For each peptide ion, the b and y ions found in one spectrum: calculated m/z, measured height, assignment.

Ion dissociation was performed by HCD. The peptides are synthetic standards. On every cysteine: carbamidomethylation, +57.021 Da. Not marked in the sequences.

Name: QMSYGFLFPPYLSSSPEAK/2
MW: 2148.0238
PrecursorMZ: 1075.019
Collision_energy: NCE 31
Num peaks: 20
147.113 22 y(1)
218.150 39 y(2)
260.106 75 b(2)
347.138 54 b(3)
444.245 141 y(4)
531.277 33 y(5)
567.223 18 b(5)
588.301 47 y(11)(2+)
618.309 62 y(6)
705.341 115 y(7)
818.425 73 y(8)
827.376 36 b(7)
974.444 32 b(8)
981.489 17 y(9)
1078.542 107 y(10)
1175.594 999 y(11)
1322.663 191 y(12)
1435.747 97 y(13)
1639.837 28 y(15)
1889.932 20 y(17)

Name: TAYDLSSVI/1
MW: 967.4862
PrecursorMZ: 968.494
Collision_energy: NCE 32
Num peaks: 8
132.102 24 y(1)
173.092 691 b(2)
231.170 54 y(2)
336.155 204 b(3)
451.182 999 b(4)
564.266 322 b(5)
651.298 72 b(6)
738.330 69 b(7)

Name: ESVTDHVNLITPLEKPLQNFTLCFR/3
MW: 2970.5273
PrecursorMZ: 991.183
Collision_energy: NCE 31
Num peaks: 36
175.119 55 y(1)
217.082 35 b(2)
316.150 18 b(3)
322.187 33 y(2)
417.198 17 b(4)
482.218 69 y(3)
498.243 17 b(9)(2+)
532.225 21 b(5)
595.302 49 y(4)
648.332 114 y(10)(2+)
653.836 31 b(12)(2+)
669.284 171 b(6)
696.350 98 y(5)
712.379 121 y(11)(2+)
768.352 155 b(7)
843.418 89 y(6)
881.969 155 y(14)(2+)
932.493 83 y(15)(2+)
957.461 179 y(7)
989.035 43 y(16)(2+)
995.479 219 b(9)
1045.577 27 y(17)(2+)
1085.520 200 y(8)
1102.598 115 y(18)(2+)
1108.563 202 b(10)
1152.133 48 y(19)(2+)
1198.604 102 y(9)
1209.611 158 b(11)
1220.662 41 y(20)(2+)
1295.656 999 y(10)
1328.699 28 y(22)(2+)
1419.748 30 b(13)
1423.751 100 y(11)
1548.790 45 b(14)
1552.794 43 y(12)
1762.931 85 y(14)

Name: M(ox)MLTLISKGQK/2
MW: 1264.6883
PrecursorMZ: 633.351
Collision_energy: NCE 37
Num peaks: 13
147.113 277 y(1)
275.171 52 y(2)
279.083 999 b(2)
332.193 489 y(3)
392.167 676 b(3)
460.288 320 y(4)
493.215 49 b(4)
547.320 881 y(5)
660.404 589 y(6)
773.488 487 y(7)
874.536 836 y(8)
987.620 390 y(9)
1118.660 111 y(10)

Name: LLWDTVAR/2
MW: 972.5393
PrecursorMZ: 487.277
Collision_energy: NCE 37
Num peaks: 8
175.119 189 y(1)
227.175 84 b(2)
246.156 59 y(2)
345.224 69 y(3)
446.272 560 y(4)
561.299 554 y(5)
747.378 999 y(6)
860.462 133 y(7)

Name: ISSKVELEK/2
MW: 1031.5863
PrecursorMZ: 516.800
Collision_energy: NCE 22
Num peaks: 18
147.113 208 y(1)
201.123 250 b(2)
276.155 51 y(2)
288.155 9 b(3)
373.226 21 y(6)(2+)
389.239 100 y(3)
416.250 39 b(4)
416.742 523 y(7)(2+)
443.748 16 b(8)(2+)
460.258 999 y(8)(2+)
518.282 70 y(4)
617.350 163 y(5)
644.361 77 b(6)
745.445 53 y(6)
757.445 56 b(7)
832.477 336 y(7)
886.488 166 b(8)
919.509 206 y(8)

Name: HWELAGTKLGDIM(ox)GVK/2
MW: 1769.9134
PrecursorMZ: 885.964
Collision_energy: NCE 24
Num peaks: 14
324.146 999 b(2)
453.188 196 b(3)
563.322 270 y(5)
566.272 207 b(4)
637.309 531 b(5)
735.371 179 y(7)
812.911 445 b(15)(2+)
817.435 872 y(15)(2+)
1036.557 189 b(9)
1134.619 222 y(11)
1205.656 135 y(12)
1208.606 438 b(11)
1318.740 165 y(13)
1447.782 204 y(14)